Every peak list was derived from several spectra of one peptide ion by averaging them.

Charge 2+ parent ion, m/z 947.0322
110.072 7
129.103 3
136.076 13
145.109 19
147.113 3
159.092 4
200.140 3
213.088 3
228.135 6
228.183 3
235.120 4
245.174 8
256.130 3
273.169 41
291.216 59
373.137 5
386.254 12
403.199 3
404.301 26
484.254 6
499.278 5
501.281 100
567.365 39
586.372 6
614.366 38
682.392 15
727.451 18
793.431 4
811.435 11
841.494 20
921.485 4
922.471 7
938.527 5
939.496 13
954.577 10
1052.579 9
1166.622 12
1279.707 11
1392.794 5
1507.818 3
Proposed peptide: (+144.10)-QIDILNIQEDYIK(+144.10), very high
Molecular formula: C80[13C]6H141N19[15N]2O26
Bond coverage: 12 of 12
Order not fixed by the main ion series: none
Fragment annotation:
501.281,b3
291.216,y1
273.169,b1
567.365,y3
614.366,b4
404.301,y2
841.494,b6
145.109,whole tag
727.451,b5
682.392,y4
939.496,y6
136.076,imm. Y
1166.622,y8
386.254,b2
811.435,y5
1279.707,y9
954.577,b7
1052.579,y7
245.174,a1
922.471,y6-NH3
586.372,a4
228.135,internal-LN
484.254,b3-NH3
938.527,prec-NH3^2
1392.794,y10
373.137,internal-QED
921.485,y6-H2O
793.431,y5-H2O
1507.818,y11
200.140,internal-LN-CO

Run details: Source organism: Plasmodium falciparum. Fragmented using HCD.